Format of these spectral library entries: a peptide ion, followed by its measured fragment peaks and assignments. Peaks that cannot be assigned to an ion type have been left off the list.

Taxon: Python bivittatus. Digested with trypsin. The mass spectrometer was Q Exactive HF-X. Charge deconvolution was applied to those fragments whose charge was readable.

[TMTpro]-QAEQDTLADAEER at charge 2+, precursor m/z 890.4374
m/z: 1779.865 | I: 1000 prec
m/z: 504.241 | I: 270 y4
m/z: 904.436 | I: 163 y8
m/z: 304.161 | I: 114 y2
m/z: 433.273 | I: 106 b1
m/z: 175.119 | I: 99 y1
m/z: 876.438 | I: 81 b5
m/z: 1347.597 | I: 78 y12
m/z: 633.352 | I: 52 b3
m/z: 977.485 | I: 46 b6
m/z: 1147.521 | I: 43 y10
m/z: 504.309 | I: 37 b2
m/z: 1019.464 | I: 28 y9
m/z: 305.214 | I: 27 tag ion
m/z: 1090.570 | I: 25 b7
m/z: 881.431 | I: 25 prec-H2O 2+
m/z: 959.474 | I: 25 b6-H2O
m/z: 761.410 | I: 24 b4
m/z: 405.278 | I: 24 a1
m/z: 1161.606 | I: 23 b8
m/z: 619.267 | I: 21 y5
m/z: 1476.713 | I: 20 b11
m/z: 1072.557 | I: 19 b7-H2O
m/z: 803.389 | I: 19 y7
m/z: 690.305 | I: 18 y6
m/z: 287.135 | I: 14 y2-NH3
m/z: 158.092 | I: 12 y1-NH3
Estimated probability: 0.99

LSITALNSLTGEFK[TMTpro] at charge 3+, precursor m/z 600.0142
m/z: 451.320 | I: 1000 y1
m/z: 598.389 | I: 860 y2
m/z: 120.081 | I: 613 imm. F
m/z: 784.452 | I: 329 y4
m/z: 885.499 | I: 239 y5
m/z: 159.076 | I: 187 int. TG
m/z: 173.129 | I: 184 a2
m/z: 468.282 | I: 166 b5-H2O
m/z: 201.123 | I: 163 b2
m/z: 727.430 | I: 105 y3
m/z: 296.197 | I: 98 b3-H2O
m/z: 187.071 | I: 97 int. GE
m/z: 284.160 | I: 97 int. SIT-H2O
m/z: 288.119 | I: 92 int. TGE
m/z: 486.292 | I: 80 b5
m/z: 286.175 | I: 77 int. ITA
m/z: 215.139 | I: 73 int. IT
m/z: 305.214 | I: 72 tag ion
m/z: 173.092 | I: 69 int. TA
m/z: 202.082 | I: 67 int. NS
m/z: 315.166 | I: 64 int. LNS
m/z: 297.155 | I: 62 int. LNS-H2O
m/z: 268.164 | I: 59 int. ITA-H2O
m/z: 782.440 | I: 59 b8-H2O
m/z: 302.171 | I: 57 int. SIT
m/z: 373.208 | I: 53 int. SITA
m/z: 800.451 | I: 48 b8
m/z: 141.066 | I: 44 int. TG-H2O
m/z: 581.365 | I: 41 b6-H2O
m/z: 415.255 | I: 39 b4
m/z: 228.134 | I: 38 int. LN
Estimated probability: 0.99

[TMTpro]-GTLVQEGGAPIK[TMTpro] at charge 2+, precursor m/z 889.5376
m/z: 1778.066 | I: 1000 prec
m/z: 661.457 | I: 643 y3
m/z: 451.320 | I: 374 y1
m/z: 1117.617 | I: 351 b9
m/z: 675.436 | I: 286 b4
m/z: 576.368 | I: 268 b3
m/z: 846.537 | I: 203 y6
m/z: 1046.580 | I: 184 b8
m/z: 803.495 | I: 171 b5
m/z: 932.538 | I: 164 b6
m/z: 463.283 | I: 138 b2
m/z: 975.579 | I: 113 y7
m/z: 1103.638 | I: 107 y8
m/z: 305.214 | I: 87 tag ion
m/z: 1089.622 | I: 85 a9
m/z: 732.494 | I: 81 y4
m/z: 1327.755 | I: 74 b11
m/z: 989.560 | I: 72 b7
m/z: 362.236 | I: 66 b1
m/z: 548.373 | I: 64 a3
m/z: 789.516 | I: 63 y5
m/z: 1202.707 | I: 61 y9
m/z: 1086.612 | I: 59 y8-NH3
m/z: 647.441 | I: 52 a4
m/z: 880.533 | I: 35 prec-H2O 2+
m/z: 904.543 | I: 30 a6
m/z: 558.358 | I: 26 b3-H2O
m/z: 1315.791 | I: 24 y10
Estimated probability: 0.99